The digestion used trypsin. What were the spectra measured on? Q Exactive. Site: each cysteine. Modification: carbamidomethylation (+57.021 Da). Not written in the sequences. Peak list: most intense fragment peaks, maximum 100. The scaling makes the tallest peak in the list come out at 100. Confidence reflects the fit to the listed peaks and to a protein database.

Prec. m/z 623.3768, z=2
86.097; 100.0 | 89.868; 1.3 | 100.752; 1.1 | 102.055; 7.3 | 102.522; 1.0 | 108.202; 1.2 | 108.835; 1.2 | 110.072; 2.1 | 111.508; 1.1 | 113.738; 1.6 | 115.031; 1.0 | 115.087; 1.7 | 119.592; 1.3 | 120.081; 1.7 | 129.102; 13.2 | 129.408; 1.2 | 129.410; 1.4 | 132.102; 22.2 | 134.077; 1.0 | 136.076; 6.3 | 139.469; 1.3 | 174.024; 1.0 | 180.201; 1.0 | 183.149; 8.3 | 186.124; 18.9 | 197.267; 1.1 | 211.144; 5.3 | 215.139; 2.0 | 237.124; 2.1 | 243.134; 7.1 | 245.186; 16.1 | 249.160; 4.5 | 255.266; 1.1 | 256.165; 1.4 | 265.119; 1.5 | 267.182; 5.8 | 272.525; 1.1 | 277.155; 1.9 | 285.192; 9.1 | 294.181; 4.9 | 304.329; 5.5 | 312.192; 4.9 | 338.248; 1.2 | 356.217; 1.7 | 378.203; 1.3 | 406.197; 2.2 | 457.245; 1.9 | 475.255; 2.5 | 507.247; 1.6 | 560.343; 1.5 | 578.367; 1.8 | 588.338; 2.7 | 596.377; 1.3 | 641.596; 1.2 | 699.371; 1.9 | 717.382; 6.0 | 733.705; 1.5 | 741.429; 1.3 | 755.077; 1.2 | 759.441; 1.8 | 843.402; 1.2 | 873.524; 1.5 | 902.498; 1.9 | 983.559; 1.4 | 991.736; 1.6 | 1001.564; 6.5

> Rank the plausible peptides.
{"GKVPLTYLELL": 0.99}

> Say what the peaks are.
86.097 (L/I immonium), 132.102 (y1+), 186.124 (b2+), 245.186 (y2+), 285.192 (b3+), 183.149 (internal PL-CO), 102.055 (E immonium), 243.134 (internal LE), 1001.564 (b9+), 136.076 (Y immonium), 717.382 (internal PLTYLE), 267.182 (b3-H2O+), 211.144 (internal PL), 294.181 (internal PLT-H2O), 312.192 (internal PLT), 249.160 (internal YL-CO), 588.338 (internal PLTYL), 475.255 (internal PLTY), 406.197 (internal YLE), 237.124 (internal TY-CO), 215.139 (internal LT), 277.155 (internal YL), 759.441 (b7+), 578.367 (b6-H2O+), 356.217 (y3-H2O+), 507.247 (internal TYLE), 265.119 (internal TY), 983.559 (b9-H2O+), 596.377 (b6+), 741.429 (b7-H2O+), 378.203 (internal LTY)

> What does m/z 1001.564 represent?
The peak at m/z 1001.564 comes from b9+, that is, the first 9 residues (GKVPLTYLE), charge 1+.

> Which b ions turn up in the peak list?
b2, b3, b6, b7 and b9.